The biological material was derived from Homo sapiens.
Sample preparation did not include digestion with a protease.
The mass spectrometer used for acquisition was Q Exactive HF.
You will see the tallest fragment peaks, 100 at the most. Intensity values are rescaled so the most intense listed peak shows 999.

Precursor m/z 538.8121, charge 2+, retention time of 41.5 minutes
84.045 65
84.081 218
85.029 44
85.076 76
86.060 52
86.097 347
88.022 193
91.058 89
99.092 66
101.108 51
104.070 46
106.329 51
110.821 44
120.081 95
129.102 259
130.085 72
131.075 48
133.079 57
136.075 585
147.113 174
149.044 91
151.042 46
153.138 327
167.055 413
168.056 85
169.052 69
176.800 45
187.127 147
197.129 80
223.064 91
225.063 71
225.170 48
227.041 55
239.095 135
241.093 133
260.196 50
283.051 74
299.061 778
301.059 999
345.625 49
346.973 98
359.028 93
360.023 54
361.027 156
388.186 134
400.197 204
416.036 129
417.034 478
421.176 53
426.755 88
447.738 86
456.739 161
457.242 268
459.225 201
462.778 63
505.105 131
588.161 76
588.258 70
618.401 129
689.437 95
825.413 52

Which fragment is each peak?
a1 (84.045), imm K-NH3 (84.081), imm L/I (86.097), imm K (101.108), y1-H2O (129.102), y1-NH3 (130.085), imm Y (136.075), y1 (147.113), a2 (197.129), y2 (260.196), b3 (388.186), y7++ (426.755), b8-NH3++ (457.242), b4 (459.225), y5 (618.401), y6 (689.437)

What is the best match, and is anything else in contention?
[Gln->pyro-Glu]-QLYAMKVLK 99%

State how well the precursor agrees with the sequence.
Error -0.3 ppm vs. calculated m/z 538.8123.